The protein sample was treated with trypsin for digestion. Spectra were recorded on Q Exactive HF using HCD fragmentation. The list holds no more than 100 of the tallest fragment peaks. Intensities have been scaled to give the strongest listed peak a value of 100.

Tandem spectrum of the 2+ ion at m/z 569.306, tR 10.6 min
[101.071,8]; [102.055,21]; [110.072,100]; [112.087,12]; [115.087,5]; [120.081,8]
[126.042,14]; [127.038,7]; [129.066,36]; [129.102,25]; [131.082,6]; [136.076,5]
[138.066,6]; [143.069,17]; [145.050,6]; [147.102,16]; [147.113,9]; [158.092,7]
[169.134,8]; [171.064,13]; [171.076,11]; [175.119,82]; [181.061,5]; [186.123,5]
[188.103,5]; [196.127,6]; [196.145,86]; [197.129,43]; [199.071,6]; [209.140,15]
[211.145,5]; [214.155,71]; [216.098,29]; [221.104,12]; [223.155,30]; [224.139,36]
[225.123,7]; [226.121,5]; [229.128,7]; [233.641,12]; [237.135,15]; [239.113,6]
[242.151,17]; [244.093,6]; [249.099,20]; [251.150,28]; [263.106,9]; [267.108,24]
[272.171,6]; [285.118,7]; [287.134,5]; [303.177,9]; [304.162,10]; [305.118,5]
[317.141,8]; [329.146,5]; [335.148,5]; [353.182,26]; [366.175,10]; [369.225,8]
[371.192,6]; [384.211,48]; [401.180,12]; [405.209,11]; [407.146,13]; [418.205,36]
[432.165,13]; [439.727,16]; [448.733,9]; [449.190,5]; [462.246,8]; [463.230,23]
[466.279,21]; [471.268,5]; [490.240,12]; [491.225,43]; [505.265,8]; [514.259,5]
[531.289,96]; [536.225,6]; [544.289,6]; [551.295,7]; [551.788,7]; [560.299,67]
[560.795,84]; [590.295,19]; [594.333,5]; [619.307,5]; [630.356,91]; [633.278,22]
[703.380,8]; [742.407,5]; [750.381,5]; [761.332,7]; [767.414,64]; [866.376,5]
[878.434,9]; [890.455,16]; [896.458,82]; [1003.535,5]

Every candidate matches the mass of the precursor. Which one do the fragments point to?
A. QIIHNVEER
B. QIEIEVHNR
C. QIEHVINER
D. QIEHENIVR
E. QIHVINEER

Option: C; peptide: QIEHVINER. Count the b and y ions that match: 6 for A, 8 for B, 11 for C, 9 for D and 6 for E.

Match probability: 0.99
Matched peaks:
101.071  a1
102.055  imm E
110.072  imm H
112.087  imm R-NH3
158.092  y1-NH3
175.119  y1
209.140  HV-CO internal
214.155  a2
216.098  NE-CO internal
224.139  b2-H2O
225.123  b2-NH3
237.135  HV internal
239.113  EH-CO internal
242.151  b2
244.093  NE internal
249.099  EH-H2O internal
267.108  EH internal
287.134  y2-NH3
304.162  y2
353.182  b3-H2O
366.175  EHV internal
371.192  b3
384.211  y6^2
401.180  y3-NH3
418.205  y3
439.727  y7-H2O^2
448.733  y7^2
490.240  b4-H2O
491.225  b4-NH3
514.259  y4-NH3
531.289  y4
560.299  p-H2O^2
560.795  p-NH3^2
590.295  b5-NH3
630.356  y5
703.380  b6-NH3
767.414  y6
896.458  y7